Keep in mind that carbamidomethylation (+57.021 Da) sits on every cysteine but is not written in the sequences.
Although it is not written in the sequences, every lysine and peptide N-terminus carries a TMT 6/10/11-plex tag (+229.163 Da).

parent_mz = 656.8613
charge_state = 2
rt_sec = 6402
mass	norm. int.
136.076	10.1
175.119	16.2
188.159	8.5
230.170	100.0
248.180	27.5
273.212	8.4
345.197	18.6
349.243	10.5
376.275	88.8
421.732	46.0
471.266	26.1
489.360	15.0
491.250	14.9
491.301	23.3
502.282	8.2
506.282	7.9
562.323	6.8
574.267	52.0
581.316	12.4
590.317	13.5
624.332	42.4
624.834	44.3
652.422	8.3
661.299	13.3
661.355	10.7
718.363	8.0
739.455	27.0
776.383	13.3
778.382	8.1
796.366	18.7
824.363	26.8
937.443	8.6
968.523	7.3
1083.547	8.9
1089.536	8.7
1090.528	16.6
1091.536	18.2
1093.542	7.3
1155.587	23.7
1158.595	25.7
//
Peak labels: 230.170 [tag ion]; 376.275 [y1]; 574.267 [b3]; 739.455 [y4]; 824.363 [b5]; 796.366 [a5]; 345.197 [b1]; 489.360 [y2]; 661.299 [b4]; 136.076 [immonium Y]; 937.443 [b6]; 652.422 [y3]; 968.523 [y6]
Potential peptides:
* DNDSYIK - 99%
Mods: only the fixed ones
Molecular formula: C52[13C]8H95N11[15N]2O19
Intensity explained: 46%
Cleavages seen: 5 of 6
Protein's organism: Homo sapiens
Observed mass: 1311.708 Da

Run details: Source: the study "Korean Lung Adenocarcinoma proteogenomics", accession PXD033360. The sample originates from Homo sapiens. Sample details: material: lung tissue; clinical group: never-smoker lung adenocarcinoma without EGFR or ALK alteration; extract: tryptic peptides, high-pH reversed-phase fraction, global proteome; fraction: 1. enzyme=trypsin. The measurements used Q Exactive as the mass spectrometer and HCD for fragmentation.